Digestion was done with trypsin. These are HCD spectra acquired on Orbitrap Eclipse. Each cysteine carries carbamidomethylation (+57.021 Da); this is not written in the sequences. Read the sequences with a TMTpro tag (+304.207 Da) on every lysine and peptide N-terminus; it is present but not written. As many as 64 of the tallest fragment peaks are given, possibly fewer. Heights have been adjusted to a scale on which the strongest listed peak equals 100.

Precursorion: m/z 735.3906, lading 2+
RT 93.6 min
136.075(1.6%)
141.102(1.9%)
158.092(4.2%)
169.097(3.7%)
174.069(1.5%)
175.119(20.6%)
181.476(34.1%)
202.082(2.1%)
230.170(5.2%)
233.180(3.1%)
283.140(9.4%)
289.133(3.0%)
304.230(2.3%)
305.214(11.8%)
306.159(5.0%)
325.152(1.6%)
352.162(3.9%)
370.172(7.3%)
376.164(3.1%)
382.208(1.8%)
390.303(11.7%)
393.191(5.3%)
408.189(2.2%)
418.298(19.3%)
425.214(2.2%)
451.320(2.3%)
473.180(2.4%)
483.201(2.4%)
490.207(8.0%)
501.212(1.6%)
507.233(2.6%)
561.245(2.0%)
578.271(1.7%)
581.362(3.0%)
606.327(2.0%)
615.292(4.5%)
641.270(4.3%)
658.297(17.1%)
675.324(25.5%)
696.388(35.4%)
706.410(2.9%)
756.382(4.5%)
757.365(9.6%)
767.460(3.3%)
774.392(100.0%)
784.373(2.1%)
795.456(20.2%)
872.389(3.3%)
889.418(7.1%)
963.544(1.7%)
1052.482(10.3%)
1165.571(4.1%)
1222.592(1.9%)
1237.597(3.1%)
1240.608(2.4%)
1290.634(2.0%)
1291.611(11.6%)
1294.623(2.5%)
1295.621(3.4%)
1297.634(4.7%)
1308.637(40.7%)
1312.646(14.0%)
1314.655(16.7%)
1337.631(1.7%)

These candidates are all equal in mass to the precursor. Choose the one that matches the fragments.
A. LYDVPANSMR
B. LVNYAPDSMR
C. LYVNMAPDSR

LYDVPANSMR, listed as A.

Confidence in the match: 99%
Interpreted peaks:
* 774.392 = y7
* 696.388 = b3
* 675.324 = y6
* 175.119 = y1
* 795.456 = b4
* 418.298 = b1
* 658.297 = y6-NH3
* 305.214 = tag ion
* 390.303 = a1
* 1052.482 = y9
* 757.365 = y7-NH3
* 283.140 = internal-PAN
* 490.207 = y4-NH3
* 370.172 = internal-PANS
* 889.418 = y8
* 393.191 = y3
* 306.159 = y2
* 756.382 = y7-H2O
* 158.092 = y1-NH3
* 169.097 = internal-PA
* 767.460 = a4
* 872.389 = y8-NH3
* 376.164 = y3-NH3
* 289.133 = y2-NH3
* 581.362 = b2
* 507.233 = y4
* 202.082 = internal-NS
* 561.245 = y5-NH3
* 141.102 = internal-PA-CO
* 382.208 = internal-VPAN
* 963.544 = b6
* 578.271 = y5
* 136.075 = Y immonium
* 501.212 = internal-PANSM